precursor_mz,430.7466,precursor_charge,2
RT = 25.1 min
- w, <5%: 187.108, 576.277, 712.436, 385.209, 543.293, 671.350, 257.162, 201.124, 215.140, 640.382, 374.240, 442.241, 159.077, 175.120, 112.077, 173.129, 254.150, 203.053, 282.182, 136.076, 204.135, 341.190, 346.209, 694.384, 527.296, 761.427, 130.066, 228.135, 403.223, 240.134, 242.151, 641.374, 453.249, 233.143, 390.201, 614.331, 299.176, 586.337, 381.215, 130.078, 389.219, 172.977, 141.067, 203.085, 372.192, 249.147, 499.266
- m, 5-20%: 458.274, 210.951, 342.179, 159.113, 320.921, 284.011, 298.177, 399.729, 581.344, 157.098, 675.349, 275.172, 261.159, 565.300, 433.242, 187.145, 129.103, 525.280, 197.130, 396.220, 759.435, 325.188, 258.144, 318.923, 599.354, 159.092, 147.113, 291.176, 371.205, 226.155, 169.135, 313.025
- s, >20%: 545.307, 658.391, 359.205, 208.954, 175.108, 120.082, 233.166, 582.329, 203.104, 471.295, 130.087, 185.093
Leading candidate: TTLSVPSR
Est. probability: 99%
Mods: none; Formula: C36H65N11O13; Monoisotopic mass: 859.4763 Da; Mass error: +2.7 ppm; Share of listed intensity explained: 49%; Backbone bonds with an ion: 6 of 7; Protein: snRNA-activating protein complex subunit 4 (SNAPC4, Q5SXM2); Location: 1388-1395; Protein's organism: Homo sapiens; Observed mass: 859.479 Da
Peaks accounted for:
mz,ion
159.113,int. SV-CO
169.135,int. VP-CO
173.129,int. LS-CO
175.108,a2
175.120,y1
185.093,b2-H2O
187.108,int. SV
187.145,int. TL-CO
197.130,int. VP
201.124,int. LS
203.104,b2
215.140,int. TL
298.177,b3-H2O
342.179,y3-NH3
359.205,y3
385.209,b4-H2O
403.223,b4
458.274,y4
527.296,y5-H2O
545.307,y5
640.382,y6-H2O
658.391,y6
759.435,y7

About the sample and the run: Sample organism: Homo sapiens. Peptides were generated by digestion with trypsin. MS/MS fragmentation: HCD.